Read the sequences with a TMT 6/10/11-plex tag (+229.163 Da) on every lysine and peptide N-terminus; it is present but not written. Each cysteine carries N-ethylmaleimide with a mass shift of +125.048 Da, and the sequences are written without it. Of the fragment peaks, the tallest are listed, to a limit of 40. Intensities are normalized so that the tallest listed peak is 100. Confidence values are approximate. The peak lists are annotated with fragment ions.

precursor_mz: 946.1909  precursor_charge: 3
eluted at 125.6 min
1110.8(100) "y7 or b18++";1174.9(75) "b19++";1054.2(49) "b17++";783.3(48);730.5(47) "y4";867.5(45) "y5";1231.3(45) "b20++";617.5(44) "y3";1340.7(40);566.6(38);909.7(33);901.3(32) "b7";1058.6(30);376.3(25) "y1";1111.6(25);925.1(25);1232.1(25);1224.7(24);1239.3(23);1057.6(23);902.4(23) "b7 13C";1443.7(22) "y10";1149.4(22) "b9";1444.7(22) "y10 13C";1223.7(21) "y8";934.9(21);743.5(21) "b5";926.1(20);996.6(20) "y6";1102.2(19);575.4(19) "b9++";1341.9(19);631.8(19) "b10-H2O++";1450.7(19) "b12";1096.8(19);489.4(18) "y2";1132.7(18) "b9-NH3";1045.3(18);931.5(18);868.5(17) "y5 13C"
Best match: IQNSASAFTMLGYLNEHLQLK
Posterior probability: 99%
Alternative assignments: none
PTMs: only the fixed ones; Chemical formula: C122[13C]8H208N30[15N]2O36S; Precursor error: +5.3 ppm; Cleavages seen: 12 of 20; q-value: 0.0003; Source protein: Superkiller complex protein 3 (Skic3, F8VPK0); Residues: 976-996; Species: Mus musculus; Measured neutral mass: 2835.551 Da

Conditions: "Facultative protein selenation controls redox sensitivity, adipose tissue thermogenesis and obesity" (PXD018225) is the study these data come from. Source species: Mus musculus. The digesting enzyme was trypsin. Mass spectrometer: LTQ Orbitrap Velos. Fragmentation method: CID. The fragment scans are low resolution (about ±0.5 m/z).